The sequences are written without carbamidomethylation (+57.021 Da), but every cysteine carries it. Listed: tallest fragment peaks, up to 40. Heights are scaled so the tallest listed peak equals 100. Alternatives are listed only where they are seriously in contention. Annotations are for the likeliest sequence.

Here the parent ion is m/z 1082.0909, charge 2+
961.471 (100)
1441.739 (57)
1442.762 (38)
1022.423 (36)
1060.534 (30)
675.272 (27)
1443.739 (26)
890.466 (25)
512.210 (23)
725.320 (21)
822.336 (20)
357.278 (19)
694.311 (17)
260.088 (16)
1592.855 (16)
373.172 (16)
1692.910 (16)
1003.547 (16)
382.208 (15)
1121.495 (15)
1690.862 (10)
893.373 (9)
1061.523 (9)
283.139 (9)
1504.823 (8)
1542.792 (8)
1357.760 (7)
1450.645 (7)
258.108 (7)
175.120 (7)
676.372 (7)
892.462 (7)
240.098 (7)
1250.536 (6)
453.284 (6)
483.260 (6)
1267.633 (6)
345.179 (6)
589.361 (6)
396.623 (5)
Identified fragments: {"175.120": "y1", "589.361": "y5", "1357.760": "y12", "1441.739": "b13-H2O", "1442.762": "b13-NH3", "1504.823": "y13", "1692.910": "y15"}
First choice: KNEVTSFIEQGLLDLSITR
How sure: probable, 90%
Modifications: none
Chemical formula: C95H159N25O32
Calculated monoisotopic mass: 2162.1583 Da
Cleavages seen: 5 of 18
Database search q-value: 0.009
Source protein: Methionine--tRNA ligase (metG, P56127)
Residues: 190-208
Taxon: Helicobacter pylori

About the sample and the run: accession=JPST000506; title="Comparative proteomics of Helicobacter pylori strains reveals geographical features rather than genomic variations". Recorded for this sample: organism: Helicobacter pylori. Peptides were produced with trypsin as the protease.